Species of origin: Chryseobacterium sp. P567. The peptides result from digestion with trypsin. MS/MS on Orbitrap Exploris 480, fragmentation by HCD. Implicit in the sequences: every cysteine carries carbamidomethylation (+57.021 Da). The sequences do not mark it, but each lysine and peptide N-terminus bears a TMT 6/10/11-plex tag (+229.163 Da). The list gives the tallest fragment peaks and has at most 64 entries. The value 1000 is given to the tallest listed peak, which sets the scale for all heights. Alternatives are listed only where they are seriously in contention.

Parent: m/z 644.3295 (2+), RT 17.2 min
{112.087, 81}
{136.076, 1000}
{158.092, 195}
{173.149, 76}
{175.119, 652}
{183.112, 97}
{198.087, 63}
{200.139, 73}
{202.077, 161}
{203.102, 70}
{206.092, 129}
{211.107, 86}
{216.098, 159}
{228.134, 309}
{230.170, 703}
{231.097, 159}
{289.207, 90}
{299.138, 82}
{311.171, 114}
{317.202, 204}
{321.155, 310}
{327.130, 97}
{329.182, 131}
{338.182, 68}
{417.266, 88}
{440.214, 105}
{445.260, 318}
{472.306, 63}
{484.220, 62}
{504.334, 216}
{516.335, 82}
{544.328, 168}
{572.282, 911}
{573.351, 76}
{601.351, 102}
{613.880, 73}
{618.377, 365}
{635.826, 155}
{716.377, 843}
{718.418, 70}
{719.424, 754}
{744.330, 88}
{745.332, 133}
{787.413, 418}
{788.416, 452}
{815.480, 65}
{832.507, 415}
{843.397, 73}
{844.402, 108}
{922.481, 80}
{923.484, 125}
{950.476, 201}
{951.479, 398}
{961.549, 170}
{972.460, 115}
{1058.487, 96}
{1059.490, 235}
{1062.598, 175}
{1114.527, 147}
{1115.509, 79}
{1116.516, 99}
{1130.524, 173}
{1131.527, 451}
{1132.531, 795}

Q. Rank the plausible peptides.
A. SQVGDAYYR
Match probability: 99%

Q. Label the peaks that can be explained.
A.
| m/z | ion |
|---|---|
| 175.119 | y1 |
| 338.182 | y2 |
| 572.282 | y4 |
| 744.330 | y6 |
| 843.397 | y7 |
| 317.202 | b1 |
| 445.260 | b2 |
| 544.328 | b3 |
| 601.351 | b4 |
| 716.377 | b5 |
| 787.413 | b6 |
| 950.476 | b7 |
| 158.092 | y1-NH3 |
| 321.155 | y2-NH3 |
| 484.220 | y3-NH3 |
| 289.207 | a1 |
| 417.266 | a2 |
| 516.335 | a3 |
| 573.351 | a4 |
| 922.481 | a7 |
| 200.139 | internal QV-CO |
| 228.134 | internal QV |
| 112.087 | immonium R-NH3 |
| 136.076 | immonium Y |
| 230.170 | tag ion |

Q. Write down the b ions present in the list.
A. b1, b2, b3, b4, b5, b6 and b7.

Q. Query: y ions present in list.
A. y1, y2, y4, y6 and y7.

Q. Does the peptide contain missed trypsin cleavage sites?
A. Missed cleavages: none.

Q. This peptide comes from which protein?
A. SPFH domain-containing protein (EG352_05810, A0A1Z3W1Q7, Chryseobacterium indologenes), residues 93 to 101 (other genes whose proteins hold it: 1).